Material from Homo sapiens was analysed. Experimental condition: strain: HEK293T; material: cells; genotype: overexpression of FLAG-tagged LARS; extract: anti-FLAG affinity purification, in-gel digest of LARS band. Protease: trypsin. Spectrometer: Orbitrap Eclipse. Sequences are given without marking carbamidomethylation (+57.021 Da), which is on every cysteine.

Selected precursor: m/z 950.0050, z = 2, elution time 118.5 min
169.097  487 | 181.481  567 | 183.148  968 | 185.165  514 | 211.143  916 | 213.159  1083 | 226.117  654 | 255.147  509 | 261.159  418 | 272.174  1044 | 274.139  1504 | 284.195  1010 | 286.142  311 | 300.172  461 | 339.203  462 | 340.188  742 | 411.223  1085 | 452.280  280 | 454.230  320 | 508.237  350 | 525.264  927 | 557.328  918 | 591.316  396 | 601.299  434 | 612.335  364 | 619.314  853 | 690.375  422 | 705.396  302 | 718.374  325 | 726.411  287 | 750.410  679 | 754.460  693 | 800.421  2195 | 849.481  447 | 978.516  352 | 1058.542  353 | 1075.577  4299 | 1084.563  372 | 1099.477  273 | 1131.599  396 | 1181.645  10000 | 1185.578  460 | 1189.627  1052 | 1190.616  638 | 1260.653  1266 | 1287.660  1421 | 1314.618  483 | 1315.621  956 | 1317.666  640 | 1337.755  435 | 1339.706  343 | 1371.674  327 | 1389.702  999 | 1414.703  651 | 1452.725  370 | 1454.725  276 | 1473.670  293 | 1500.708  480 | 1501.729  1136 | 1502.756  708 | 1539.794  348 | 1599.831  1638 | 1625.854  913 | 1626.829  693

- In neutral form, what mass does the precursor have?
  1897.995 Da [(m/z − 1.00728) × 2].

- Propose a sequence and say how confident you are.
  WLPLEANPEVTNQFLK
Probability correct: 99%

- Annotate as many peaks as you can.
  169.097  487 none | 181.481  567 none | 183.148  968 none | 185.165  514 none | 211.143  916 none | 213.159  1083 none | 226.117  654 none | 255.147  509 none | 261.159  418 none | 272.174  1044 a(2) | 274.139  1504 none | 284.195  1010 none | 286.142  311 none | 300.172  461 b(2) | 339.203  462 none | 340.188  742 PLE internal | 411.223  1085 PLEA internal | 452.280  280 none | 454.230  320 none | 508.237  350 none | 525.264  927 PLEAN internal | 557.328  918 none | 591.316  396 none | 601.299  434 none | 612.335  364 none | 619.314  853 none | 690.375  422 none | 705.396  302 none | 718.374  325 none | 726.411  287 none | 750.410  679 y(6) | 754.460  693 none | 800.421  2195 y(14)^2 | 849.481  447 y(7) | 978.516  352 y(8) | 1058.542  353 y(9)-17 | 1075.577  4299 y(9) | 1084.563  372 none | 1099.477  273 none | 1131.599  396 b(10)-18 | 1181.645  10000 none | 1185.578  460 none | 1189.627  1052 y(10) | 1190.616  638 none | 1260.653  1266 y(11) | 1287.660  1421 none | 1314.618  483 none | 1315.621  956 none | 1317.666  640 none | 1337.755  435 none | 1339.706  343 none | 1371.674  327 y(12)-18 | 1389.702  999 y(12) | 1414.703  651 none | 1452.725  370 none | 1454.725  276 none | 1473.670  293 none | 1500.708  480 none | 1501.729  1136 none | 1502.756  708 y(13) | 1539.794  348 none | 1599.831  1638 y(14) | 1625.854  913 none | 1626.829  693 none

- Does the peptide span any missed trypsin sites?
  The peptide contains none.

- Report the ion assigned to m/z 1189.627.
  The identity of the m/z 1189.627 peak is y(10): the last 10 residues (NPEVTNQFLK), charge 1+.